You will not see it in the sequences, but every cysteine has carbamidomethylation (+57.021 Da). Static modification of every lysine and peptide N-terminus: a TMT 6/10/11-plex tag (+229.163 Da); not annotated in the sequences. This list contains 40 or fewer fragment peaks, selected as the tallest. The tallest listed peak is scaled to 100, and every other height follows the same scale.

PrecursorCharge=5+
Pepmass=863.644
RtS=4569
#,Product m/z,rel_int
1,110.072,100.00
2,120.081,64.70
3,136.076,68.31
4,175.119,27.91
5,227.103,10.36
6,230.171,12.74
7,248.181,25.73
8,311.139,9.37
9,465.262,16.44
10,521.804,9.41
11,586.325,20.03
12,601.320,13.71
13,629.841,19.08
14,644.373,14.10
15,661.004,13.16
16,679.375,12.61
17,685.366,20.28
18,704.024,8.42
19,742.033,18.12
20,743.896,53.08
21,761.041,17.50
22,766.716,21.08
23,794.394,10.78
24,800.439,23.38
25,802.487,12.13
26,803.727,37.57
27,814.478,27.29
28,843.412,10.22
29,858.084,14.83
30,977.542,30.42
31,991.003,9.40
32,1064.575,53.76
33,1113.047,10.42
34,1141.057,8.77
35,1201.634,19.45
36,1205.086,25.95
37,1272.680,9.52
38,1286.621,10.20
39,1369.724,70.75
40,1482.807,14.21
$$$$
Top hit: RFNPANLESVELHEDQDGQYFILPAHSYGLGVALER
Estimated confidence: high
Modifications: only the fixed ones | Intensity explained: 89% | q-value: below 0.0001 | From protein: Deoxycytidine triphosphate deaminase (Synpcc7942_1900, Q31LY9) | Observed mass: 4313.184 Da
Explained peaks:
110.07 imm. H
120.08 imm. F
136.08 imm. Y
175.12 y1
230.17 tag ion
311.14 internal YF
465.26 b6 2+
521.80 b7 2+
586.33 b8 2+
601.32 y11 2+
629.84 b9 2+
644.37 y6
661.00 b15 3+
679.38 b10 2+
685.37 y13 2+
742.03 b17 3+
743.90 b11 2+
761.04 b18 3+
800.44 b12 2+
803.73 b19 3+
814.48 y8
858.08 b20 3+
977.54 y9
991.00 b15 2+
1064.58 y10
1141.06 b18 2+
1201.63 y11
1205.09 b19 2+
1272.68 y12
1286.62 b20 2+
1369.72 y13
1482.81 y14

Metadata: The sample comes from Synechococcus elongatus PCC 7942 = FACHB-805. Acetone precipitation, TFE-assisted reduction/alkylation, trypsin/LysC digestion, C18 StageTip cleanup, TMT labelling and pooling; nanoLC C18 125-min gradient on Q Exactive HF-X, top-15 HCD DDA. Enzyme: trypsin.